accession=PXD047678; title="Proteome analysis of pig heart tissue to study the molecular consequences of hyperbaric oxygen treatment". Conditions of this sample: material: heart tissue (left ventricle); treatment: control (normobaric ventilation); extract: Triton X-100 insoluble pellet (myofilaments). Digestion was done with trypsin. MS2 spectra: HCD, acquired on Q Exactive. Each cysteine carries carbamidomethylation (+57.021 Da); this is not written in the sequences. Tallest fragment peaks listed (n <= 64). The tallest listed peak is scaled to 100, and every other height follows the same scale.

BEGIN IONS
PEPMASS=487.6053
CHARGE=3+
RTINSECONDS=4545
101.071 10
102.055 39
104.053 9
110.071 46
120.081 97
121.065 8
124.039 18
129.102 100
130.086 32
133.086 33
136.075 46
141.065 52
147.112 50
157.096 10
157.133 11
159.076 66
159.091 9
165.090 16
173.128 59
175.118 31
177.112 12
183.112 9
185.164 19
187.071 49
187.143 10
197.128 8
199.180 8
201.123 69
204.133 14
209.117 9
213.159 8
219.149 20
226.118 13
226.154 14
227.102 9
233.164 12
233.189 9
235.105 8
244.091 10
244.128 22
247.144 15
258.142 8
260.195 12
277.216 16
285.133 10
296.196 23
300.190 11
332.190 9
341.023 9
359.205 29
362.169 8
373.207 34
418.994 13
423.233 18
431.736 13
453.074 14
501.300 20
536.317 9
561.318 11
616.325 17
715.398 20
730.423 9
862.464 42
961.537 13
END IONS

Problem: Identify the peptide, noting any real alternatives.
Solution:
1. GELSLVFVDKPEK | confident

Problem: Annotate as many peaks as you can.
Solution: y1 = 147.112, y3 = 373.207, y4 = 501.300, y5 = 616.325, y6 = 715.398, y7 = 862.464, y7^2+ = 431.736, y8 = 961.537, b2 = 187.071, y1-H2O = 129.102, y1-NH3 = 130.086, y2-H2O = 258.142, a2 = 159.076, internal SLV = 300.190, internal FVD = 362.169, E immonium = 102.055, F immonium = 120.081

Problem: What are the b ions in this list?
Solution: b2.

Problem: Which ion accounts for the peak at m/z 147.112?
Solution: mz=147.112; ion=y1; description=the last residue (K), charge 1+

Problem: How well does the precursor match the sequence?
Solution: The error is +1.2 ppm, given a calculated m/z of 487.6047.

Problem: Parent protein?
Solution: Long-chain-fatty-acid--CoA ligase (ACSL1, A0A0B8S0C6), residues 194 to 206.